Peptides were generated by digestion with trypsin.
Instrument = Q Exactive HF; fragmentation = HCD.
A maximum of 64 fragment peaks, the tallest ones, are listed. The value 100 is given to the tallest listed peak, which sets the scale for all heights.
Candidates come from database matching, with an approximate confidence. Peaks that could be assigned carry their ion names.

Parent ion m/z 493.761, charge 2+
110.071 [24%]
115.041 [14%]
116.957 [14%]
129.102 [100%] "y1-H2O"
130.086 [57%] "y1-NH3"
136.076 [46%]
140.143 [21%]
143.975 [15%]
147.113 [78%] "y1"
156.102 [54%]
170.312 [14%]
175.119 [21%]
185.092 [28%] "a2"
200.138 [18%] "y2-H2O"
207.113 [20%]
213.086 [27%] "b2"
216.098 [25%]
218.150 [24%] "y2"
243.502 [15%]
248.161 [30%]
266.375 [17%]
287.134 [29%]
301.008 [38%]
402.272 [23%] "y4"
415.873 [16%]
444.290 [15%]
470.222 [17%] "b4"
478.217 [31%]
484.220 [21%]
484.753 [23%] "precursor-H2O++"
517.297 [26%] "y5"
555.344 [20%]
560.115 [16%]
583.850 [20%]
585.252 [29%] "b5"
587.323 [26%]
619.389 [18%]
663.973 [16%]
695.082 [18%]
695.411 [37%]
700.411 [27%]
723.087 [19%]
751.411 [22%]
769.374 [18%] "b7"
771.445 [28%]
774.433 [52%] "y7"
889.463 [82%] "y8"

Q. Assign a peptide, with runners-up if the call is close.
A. PDGK[Lactyl]DLAAK, 90%

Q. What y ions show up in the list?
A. y1, y2, y4, y5, y7 and y8.

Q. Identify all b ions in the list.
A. b2, b4, b5 and b7.